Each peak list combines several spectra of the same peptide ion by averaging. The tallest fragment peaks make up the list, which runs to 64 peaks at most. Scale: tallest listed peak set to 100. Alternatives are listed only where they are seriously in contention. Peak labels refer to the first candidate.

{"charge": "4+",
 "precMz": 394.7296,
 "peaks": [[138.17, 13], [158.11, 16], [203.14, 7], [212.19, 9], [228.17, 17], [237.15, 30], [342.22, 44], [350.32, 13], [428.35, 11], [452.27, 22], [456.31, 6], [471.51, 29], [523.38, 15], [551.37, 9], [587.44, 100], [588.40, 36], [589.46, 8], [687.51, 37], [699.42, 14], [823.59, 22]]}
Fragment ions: 587.44 (y5+), 823.59 (y7+), 551.37 (b5+), 158.11 (y1-NH3+), 228.17 (y2-H2O+), 456.31 (y4-H2O+), 523.38 (a5+), 588.40 (y5+ 13C)
Interpretation: SRPPITTHVLDIAR
Assignment confidence: fairly confident, 90%
Modifications: none | Chemical formula: C69H118N22O20 | Theoretical neutral mass: 1574.8893 Da | Explained intensity: 48% | Bond coverage: 3 of 13

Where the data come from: Derived from Zea mays. Fragment ions were generated by HCD. Fragment tolerance: 0.5 m/z.